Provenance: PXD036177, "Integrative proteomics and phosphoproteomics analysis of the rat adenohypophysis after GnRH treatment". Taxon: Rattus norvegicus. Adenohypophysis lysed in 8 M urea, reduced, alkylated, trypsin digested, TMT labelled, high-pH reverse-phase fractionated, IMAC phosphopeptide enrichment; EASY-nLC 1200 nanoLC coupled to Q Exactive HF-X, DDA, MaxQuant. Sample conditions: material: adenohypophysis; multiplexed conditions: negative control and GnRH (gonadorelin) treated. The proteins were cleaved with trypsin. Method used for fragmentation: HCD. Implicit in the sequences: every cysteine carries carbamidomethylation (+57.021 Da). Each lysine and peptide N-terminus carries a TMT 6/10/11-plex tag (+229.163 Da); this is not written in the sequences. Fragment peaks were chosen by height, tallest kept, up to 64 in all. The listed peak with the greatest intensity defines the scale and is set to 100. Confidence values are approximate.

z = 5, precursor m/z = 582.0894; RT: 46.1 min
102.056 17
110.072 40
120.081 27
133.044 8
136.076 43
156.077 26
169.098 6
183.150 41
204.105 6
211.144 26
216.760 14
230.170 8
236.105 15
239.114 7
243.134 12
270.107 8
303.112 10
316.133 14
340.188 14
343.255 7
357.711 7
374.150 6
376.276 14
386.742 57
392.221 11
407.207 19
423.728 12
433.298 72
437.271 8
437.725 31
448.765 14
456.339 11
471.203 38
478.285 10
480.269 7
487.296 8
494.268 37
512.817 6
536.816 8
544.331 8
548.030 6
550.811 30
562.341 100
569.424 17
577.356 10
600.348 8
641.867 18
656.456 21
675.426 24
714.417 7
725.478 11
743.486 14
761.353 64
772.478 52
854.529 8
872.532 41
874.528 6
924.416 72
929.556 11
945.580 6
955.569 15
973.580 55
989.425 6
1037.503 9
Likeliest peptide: FLSHCLLVTLACHHPGDFTPAM[+15.9949]H (strong)
Molecular formula: C127[13C]4H197N34[15N]O34S3 | Theoretical neutral mass: 2905.4029 Da | Observed mass: 2905.411 Da | Specificity: one end was not made by the enzyme
Interpreted peaks: 110.072 (immonium H), 471.203 (y4), 494.268 (b6^2), 437.725 (b5^2), 550.811 (b7^2), 120.081 (immonium F), 156.077 (y1), 407.207 (y4-64), 641.867 (b9-18^2), 236.105 (y4^2), 316.133 (int. PAM[+15.9949]), 303.112 (y2), 577.356 (b3), 230.170 (whole tag), 133.044 (immonium C(cam)), 270.107 (int. PGD), 600.348 (b8^2), 239.114 (y2-64), 714.417 (b4), 357.711 (b4^2), 374.150 (y3), 204.105 (y4-64^2)